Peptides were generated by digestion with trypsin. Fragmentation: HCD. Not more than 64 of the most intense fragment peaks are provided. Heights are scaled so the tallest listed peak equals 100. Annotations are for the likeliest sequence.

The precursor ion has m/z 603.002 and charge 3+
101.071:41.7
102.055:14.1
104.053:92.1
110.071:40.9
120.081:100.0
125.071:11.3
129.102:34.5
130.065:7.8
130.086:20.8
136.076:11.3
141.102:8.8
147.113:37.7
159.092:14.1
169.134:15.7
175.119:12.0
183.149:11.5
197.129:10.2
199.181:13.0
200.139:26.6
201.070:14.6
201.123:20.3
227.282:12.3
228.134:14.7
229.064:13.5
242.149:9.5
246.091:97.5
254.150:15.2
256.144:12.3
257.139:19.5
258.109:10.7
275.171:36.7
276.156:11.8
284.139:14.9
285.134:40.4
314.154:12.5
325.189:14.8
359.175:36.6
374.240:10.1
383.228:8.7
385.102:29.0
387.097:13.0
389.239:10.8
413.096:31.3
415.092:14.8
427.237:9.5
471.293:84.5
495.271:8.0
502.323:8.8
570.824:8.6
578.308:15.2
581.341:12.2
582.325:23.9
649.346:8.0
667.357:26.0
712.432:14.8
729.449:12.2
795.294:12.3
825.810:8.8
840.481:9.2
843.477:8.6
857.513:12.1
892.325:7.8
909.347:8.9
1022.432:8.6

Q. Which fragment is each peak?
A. 120.081: imm. F, 101.071: imm. Q, 110.071: imm. H, 285.134: b2, 147.113: y1, 129.102: y1-H2O, 667.357: b6, 130.086: y1-NH3, 257.139: a2, 578.308: b5-H2O, 159.092: imm. W, 102.055: imm. E, 729.449: y6, 857.513: y7, 276.156: y2, 389.239: y3, 840.481: y7-NH3, 502.323: y4, 383.228: int(PITA), 570.824: y9++, 495.271: b4, 649.346: b6-H2O

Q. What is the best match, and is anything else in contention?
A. HFPITAPWQQVLLEK
ID confidence: firm, 99%
Alternative assignments: -

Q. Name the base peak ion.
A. Peak m/z 120.081 -> imm. F: the immonium ion of phenylalanine.

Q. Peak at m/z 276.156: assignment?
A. m/z: 276.156 | Ion: y2 | Description: the last 2 residues (EK), charge 1+